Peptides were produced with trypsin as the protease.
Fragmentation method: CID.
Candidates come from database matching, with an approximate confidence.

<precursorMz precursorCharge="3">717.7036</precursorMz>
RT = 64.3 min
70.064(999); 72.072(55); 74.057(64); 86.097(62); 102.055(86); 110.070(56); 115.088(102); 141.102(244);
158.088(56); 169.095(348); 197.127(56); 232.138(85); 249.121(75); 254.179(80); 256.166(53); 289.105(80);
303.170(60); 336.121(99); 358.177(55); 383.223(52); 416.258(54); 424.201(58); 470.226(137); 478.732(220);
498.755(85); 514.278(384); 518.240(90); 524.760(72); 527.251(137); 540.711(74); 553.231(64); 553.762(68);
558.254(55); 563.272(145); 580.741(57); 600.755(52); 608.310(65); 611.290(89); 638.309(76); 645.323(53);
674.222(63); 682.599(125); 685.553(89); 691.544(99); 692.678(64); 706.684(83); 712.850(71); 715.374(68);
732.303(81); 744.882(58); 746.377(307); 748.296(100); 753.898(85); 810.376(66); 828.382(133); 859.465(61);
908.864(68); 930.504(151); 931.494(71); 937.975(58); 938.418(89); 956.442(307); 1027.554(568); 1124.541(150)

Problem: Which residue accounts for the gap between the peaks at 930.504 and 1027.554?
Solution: Difference 97.050, in line with proline (P) (residue mass 97.053).

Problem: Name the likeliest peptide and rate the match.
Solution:
#1 EFVVHTDQPAPAITNDLAGR	0.99

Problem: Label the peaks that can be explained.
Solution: Imm-P at 70.064, Imm-L/I at 86.097, a1 at 102.055, Imm-H at 110.070, int PA-CO at 141.102, int PA at 169.095, y2 at 232.138, a2 at 249.121, b3-H2O at 358.177, y4 at 416.258, b8²⁺ at 478.732, y10²⁺ at 514.278, b9-H2O²⁺ at 518.240, b9²⁺ at 527.251, b10-H2O²⁺ at 553.762, b11²⁺ at 611.290, b12-NH3²⁺ at 638.309, y6 at 645.323, b14-H2O²⁺ at 744.882, y7 at 746.377, b14²⁺ at 753.898, b7-H2O at 810.376, b7 at 828.382, y8 at 859.465, y9 at 930.504, y18²⁺ at 937.975, b8-H2O at 938.418, b8 at 956.442, y10 at 1027.554, b10 at 1124.541

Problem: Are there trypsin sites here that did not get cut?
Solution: Missed cleavages: none.

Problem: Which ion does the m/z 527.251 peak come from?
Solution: m/z 527.251 is b9²⁺: the first 9 residues (EFVVHTDQP), charge 2+.